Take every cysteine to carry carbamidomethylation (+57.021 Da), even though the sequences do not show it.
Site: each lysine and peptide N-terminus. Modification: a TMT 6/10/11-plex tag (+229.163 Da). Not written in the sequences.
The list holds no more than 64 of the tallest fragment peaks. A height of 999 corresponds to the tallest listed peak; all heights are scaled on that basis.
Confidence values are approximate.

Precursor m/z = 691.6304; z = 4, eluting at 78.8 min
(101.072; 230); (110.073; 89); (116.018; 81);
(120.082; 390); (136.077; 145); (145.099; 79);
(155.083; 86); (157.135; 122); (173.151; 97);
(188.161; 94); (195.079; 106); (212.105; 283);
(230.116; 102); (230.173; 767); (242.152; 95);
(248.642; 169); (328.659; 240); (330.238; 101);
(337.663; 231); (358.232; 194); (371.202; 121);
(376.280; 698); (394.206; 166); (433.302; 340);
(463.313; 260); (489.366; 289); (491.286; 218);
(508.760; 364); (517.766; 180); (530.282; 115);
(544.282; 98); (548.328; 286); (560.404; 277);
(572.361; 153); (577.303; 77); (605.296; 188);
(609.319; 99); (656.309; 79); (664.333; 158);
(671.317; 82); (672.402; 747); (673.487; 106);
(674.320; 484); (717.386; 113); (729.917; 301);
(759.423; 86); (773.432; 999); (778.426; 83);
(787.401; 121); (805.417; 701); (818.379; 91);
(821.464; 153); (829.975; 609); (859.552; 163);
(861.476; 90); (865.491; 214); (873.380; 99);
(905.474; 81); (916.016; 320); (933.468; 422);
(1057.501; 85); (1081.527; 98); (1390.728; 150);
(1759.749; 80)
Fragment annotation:
y(12)^2	773.432
intact tag	230.173
y(10)^2	672.402
b(5)	805.417
y(1)	376.280
y(13)^2	829.975
b(4)-H2O	674.320
b(6)	933.468
y(15)^2	916.016
y(11)^2	729.917
y(2)	489.366
internal-QT-H2O	212.105
y(3)	560.404
Q immonium	101.072
y(14)^2	865.491
b(1)	358.232
b(3)	605.296
y(6)	859.552
y(13)-NH3^2	821.464
y(8)^2	572.361
b(5)-H2O	787.401
y(4)	673.487
internal-QT	230.116
a(1)	330.238
internal-LQ	242.152
a(6)	905.474
a(3)	577.303
Proposed peptide: QCSSLQTAISDAEQRGELALK
Confidence in the match: 99%
Modified residues: only the fixed ones; Elemental formula: C110[13C]8H201N31[15N]2O40S; Monoisotopic mass: 2762.4638 Da; Bonds covered: 15 of 20; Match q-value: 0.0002; Protein match: Keratin, type II cytoskeletal 75 (Krt75, Q8BGZ7); Residues: 388-408; Measured neutral mass: 2762.492 Da; Stretches of unproven order: C2-S3, S4-L5, A12-E13, Q14-R15, G16-E17

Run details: Topical application of a cactus (Notocactus ottonis) cell extract, minoxidil (positive control) or vehicle was tested for hair growth in mice. Back skin was sampled at 1, 2 and 3 weeks for TMT-based proteomics. Conditions of this sample: organism: Mus musculus; material: skin; treatment: vehicle (propylene glycol, ethanol, water); time: 1 week; fraction: 4. Digested with trypsin. MS/MS on Q Exactive, fragmentation by HCD.